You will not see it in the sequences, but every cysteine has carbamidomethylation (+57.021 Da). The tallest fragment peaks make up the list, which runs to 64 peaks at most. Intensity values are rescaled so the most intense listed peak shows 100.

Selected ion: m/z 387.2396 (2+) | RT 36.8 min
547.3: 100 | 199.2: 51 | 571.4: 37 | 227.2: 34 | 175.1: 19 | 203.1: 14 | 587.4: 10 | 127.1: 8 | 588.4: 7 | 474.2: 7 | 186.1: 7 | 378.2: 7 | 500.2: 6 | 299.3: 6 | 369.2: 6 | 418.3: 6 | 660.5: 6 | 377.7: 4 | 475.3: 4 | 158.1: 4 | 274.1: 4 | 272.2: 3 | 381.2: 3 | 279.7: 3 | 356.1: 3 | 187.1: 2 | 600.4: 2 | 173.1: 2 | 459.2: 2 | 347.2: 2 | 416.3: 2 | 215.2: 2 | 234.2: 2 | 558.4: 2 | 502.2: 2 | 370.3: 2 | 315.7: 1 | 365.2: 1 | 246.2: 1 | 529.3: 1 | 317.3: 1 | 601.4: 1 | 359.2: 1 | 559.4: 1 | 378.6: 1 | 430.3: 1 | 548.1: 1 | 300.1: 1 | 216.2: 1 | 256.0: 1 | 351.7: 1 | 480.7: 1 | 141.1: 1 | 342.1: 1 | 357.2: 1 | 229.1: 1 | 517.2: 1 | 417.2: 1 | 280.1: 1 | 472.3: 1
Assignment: LIEAISK (65%); or LLEALSK (30%)
These differ only by I and L, which have the same mass.
Observed mass: 772.465 Da
Interpreted peaks for the first candidate: 418.3 [y4+] | 547.3 [y5+] | 660.5 [y6+] | 227.2 [b2+] | 356.1 [b3+] | 199.2 [a2+] | 548.1 [y5+ isotope]

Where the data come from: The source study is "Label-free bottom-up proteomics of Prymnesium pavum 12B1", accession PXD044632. Derived from Prymnesium parvum. Recorded for this sample: strain: 12B1; material: lyophilized cell pellet; extract: tryptic peptides (urea/SDS lysate). Digested with trypsin. Precursors were fragmented using CID; instrument: Orbitrap Fusion. Low-resolution MS/MS; allow 0.5 m/z on fragment masses.